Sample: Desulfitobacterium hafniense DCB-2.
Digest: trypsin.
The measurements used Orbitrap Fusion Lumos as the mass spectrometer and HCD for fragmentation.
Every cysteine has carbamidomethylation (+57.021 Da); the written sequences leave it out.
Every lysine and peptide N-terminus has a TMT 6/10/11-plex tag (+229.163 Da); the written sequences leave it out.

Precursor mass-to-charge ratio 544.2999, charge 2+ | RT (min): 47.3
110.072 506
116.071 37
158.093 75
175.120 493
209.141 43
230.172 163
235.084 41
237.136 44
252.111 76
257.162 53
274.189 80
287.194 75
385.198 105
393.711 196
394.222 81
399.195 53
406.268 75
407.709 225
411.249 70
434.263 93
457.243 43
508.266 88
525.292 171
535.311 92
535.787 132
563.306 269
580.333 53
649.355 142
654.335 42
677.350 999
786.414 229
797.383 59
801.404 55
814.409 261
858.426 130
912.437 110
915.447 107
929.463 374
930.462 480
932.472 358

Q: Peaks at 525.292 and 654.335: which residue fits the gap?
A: The gap comes to 129.043. The residue that fits is glutamate (E), residue mass 129.043.

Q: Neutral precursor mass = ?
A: Multiplying (m/z − 1.00728) by 2 gives a neutral mass of 1086.585 Da.

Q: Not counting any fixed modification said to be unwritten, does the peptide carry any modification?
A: Negative.

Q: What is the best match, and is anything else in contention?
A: GFENHVR (confidence 99%)

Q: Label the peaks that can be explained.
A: {"Imm-H": 110.072, "y_1-NH3": 158.093, "y_1": 175.120, "internal HV-CO": 209.141, "tag ion": 230.172, "internal HV": 237.136, "internal NH": 252.111, "y_2-NH3": 257.162, "y_2": 274.189, "b_1": 287.194, "y_3-NH3": 394.222, "b_5-NH3^2+": 399.195, "a_2": 406.268, "b_5^2+": 407.709, "y_3": 411.249, "b_2": 434.263, "b_6^2+": 457.243, "y_4-NH3": 508.266, "y_4": 525.292, "a_3": 535.311, "parent-NH3^2+": 535.787, "b_3": 563.306, "a_4": 649.355, "y_5": 654.335, "b_4": 677.350, "a_5": 786.414, "b_5-NH3": 797.383, "y_6": 801.404, "b_5": 814.409}

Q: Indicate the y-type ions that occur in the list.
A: y1, y2, y3, y4, y5 and y6.

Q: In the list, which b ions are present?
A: b1, b2, b3, b4, b5 and b6.

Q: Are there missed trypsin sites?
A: Zero.

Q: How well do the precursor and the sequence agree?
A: Calculation gives m/z 544.2959, hence an error of +7.3 ppm.